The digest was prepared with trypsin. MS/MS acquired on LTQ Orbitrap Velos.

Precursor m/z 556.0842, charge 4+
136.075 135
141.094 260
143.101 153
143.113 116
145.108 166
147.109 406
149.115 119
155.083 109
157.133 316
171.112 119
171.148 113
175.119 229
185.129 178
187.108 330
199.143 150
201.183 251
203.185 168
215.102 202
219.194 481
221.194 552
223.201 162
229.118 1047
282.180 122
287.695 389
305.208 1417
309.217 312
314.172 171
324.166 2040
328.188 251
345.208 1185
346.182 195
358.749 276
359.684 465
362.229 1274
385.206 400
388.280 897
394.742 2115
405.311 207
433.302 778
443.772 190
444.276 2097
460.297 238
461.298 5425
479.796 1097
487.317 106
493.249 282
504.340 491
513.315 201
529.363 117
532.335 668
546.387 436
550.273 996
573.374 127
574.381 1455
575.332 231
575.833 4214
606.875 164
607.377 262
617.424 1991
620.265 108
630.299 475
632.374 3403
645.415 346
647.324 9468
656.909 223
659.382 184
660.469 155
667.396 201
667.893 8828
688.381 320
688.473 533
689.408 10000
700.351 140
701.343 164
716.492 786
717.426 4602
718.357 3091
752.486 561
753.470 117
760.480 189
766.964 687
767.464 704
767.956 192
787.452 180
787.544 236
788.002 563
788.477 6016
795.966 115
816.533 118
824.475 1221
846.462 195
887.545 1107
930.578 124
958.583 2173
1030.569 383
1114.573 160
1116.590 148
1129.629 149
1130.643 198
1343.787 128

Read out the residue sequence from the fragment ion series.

The precursor m/z of 556.0842 at charge 4+ translates to a neutral mass of 2220.308 Da.

Starting from water plus a proton (19.018), the y series reads from the C-terminus:
y1 175.119: +156.101 = R
y3 346.182: +171.063 = possibly G + N (order not shown)
y4 493.249: +147.067 = F
y5 550.273: +57.024 = G
y6 647.324: +97.051 = P
y7 718.357: +71.033 = A
How far from the last y ion to MH+? 1502.96 = an unassigned stretch

b-ion ladder, read starting at the N-terminus, from a single proton (1.007):
b1 362.229: +361.222 = G with the terminal +304.21
b2 461.298: +99.069 = V
b3 574.381: +113.083 = L/I
b4 689.408: +115.027 = D
b5 788.477: +99.069 = V
b6 887.545: +99.068 = V
b7 958.583: +71.038 = A

The complement of y 718.357 lies 545.38 from b 958.583: possibly K(+304.21) + L/I (order not shown)

From these steps alone: (itraq8)-GVLDVVA<545.38>APGF<171.063>R. Each L may be isoleucine.

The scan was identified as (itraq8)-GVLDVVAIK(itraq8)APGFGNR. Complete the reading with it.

545.38: IK(itraq8), 545.384 by calculation
171.063: GN, 171.064 by calculation
Whole peptide: calculated 2220.320 Da, measured 2220.308.

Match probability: 0.99
Peaks accounted for: 157.133 int AI-CO; 171.112 int VA; 171.148 int VV-CO; 175.119 y_1; 185.129 int AI; 187.108 int DV-CO; 199.143 int VV; 215.102 int DV; 229.118 int LD; 314.172 int DVV; 324.166 y_6 2+; 328.188 int VLD; 346.182 y_3; 359.684 y_7 2+; 362.229 b_1; 385.206 int DVVA; 433.302 a_2; 461.298 b_2; 493.249 y_4; 504.340 int K(itraq8)A; 546.387 a_3; 550.273 y_5; 574.381 b_3; 575.833 y_8 2+; 617.424 int AIK(itraq8); 630.299 y_6-NH3; 632.374 y_9 2+; 647.324 y_6; 659.382 y_10-NH3 2+; 667.893 y_10 2+; 689.408 b_4; 716.492 int VAIK(itraq8); 717.426 y_11 2+; 718.357 y_7; 752.486 b_9 2+; 760.480 a_5; 766.964 y_12 2+; 767.464 y_12 2+ isotope; 788.002 b_10 2+; 788.477 b_5; 824.475 y_13 2+; 887.545 b_6; 958.583 b_7